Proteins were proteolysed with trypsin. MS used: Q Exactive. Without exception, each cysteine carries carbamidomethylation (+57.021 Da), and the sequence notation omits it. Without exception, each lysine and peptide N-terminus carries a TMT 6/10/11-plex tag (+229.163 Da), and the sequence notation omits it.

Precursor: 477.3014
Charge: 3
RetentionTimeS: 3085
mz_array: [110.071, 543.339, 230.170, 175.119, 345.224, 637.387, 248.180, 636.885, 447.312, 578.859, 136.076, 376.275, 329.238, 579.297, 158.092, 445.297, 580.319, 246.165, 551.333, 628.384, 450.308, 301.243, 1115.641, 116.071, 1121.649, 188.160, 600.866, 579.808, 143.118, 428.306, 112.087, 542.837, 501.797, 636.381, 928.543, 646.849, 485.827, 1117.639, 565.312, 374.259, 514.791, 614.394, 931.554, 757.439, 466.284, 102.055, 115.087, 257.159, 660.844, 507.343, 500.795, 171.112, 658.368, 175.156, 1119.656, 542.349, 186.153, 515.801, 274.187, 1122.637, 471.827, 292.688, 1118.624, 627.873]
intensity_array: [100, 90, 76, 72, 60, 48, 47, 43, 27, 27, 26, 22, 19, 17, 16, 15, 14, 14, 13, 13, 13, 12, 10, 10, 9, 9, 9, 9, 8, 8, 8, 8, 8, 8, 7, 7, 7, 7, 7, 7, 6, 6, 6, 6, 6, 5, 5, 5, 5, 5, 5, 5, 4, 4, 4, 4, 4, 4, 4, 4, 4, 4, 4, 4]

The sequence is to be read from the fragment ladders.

For the precursor at m/z 477.3014 in charge state 3+, the neutral mass is 1428.882 Da.

Reading from the C-terminal end, the y series starts at water plus a proton (19.018):
y1 175.119: +156.101 = R
y2 274.187: +99.068 = V
y3 345.224: +71.037 = A
Subtract the last y ion from the whole peptide (MH+): 1084.67 = residues not identified by this step

The b series is read from the N-terminus and starts from a proton (1.007):
b1 329.238: +328.231 = V with the terminal +229.16
b2 428.306: +99.068 = V
b3 542.349: +114.043 = N

Given the precursor mass, the b ion at 542.349 and the y ion at 345.224 break bonds that are 543.32 apart: a gap that may be K(+229.16) + W (this step gives no order)

Reading, N- to C-terminus: VVN<543.32>AVR (unresolved stretches are given as masses).

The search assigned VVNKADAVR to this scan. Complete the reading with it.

543.32: K(+229.16)AD, 543.322 by calculation
Peptide mass: 1428.882 Da (calculated).

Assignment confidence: confident
Peak labels:
immonium R-17: 112.087
y1-17: 158.092
y1: 175.119
tag ion: 230.170
y2-17: 257.159
y2: 274.187
a1: 301.243
b1: 329.238
y3: 345.224
b2: 428.306
b4^2: 450.308
b5^2: 485.827
y7^2: 501.797
b3: 542.349
b6^2: 543.339
y8^2: 551.333
b7^2: 578.859
b8^2: 628.384
NKAD internal: 658.368